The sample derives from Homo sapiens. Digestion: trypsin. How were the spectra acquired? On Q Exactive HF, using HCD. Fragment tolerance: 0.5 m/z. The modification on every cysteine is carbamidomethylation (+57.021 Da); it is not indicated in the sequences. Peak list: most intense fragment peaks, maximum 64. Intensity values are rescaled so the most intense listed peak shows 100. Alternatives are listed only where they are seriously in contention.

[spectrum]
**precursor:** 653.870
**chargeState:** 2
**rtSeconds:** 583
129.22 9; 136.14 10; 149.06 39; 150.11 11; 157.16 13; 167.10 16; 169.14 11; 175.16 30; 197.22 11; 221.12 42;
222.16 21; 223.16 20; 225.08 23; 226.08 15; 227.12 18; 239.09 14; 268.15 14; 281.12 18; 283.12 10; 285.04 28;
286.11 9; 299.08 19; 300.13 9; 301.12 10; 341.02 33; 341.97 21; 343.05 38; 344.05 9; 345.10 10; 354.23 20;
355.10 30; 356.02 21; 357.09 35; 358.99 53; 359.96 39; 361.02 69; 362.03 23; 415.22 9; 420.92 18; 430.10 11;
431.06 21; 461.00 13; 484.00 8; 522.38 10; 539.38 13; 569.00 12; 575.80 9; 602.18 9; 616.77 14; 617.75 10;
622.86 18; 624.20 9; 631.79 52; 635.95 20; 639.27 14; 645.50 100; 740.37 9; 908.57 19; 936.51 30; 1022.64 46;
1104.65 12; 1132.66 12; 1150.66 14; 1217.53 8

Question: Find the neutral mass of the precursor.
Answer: With 1.00728 as the proton mass, (m/z − 1.00728) × 2 = 1305.725 Da.

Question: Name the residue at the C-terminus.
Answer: Arginine, written R.

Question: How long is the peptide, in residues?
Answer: Residue count: 13.

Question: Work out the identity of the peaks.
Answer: y1 175.16; y5 539.38; y8 740.37; y11 1022.64; y12 1150.66; y12²⁺ 575.80; b2 285.04; b6 624.20; b10 936.51; b12 1132.66; y1-H2O 157.16; y5-NH3 522.38; b2-NH3 268.15; a1 129.22; a3 or y3-NH3 354.23; y10-NH3 or a10 908.57

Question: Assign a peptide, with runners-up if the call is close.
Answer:
1. RKPNAGGSPAPVR: 99%

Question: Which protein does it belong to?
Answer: MAP7 domain-containing protein 1 (MAP7D1, Q3KQU3), residues 392 to 404.

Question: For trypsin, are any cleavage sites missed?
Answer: After R1; 1 in total.

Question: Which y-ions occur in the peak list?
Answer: y1, y5, y8, y11 and y12.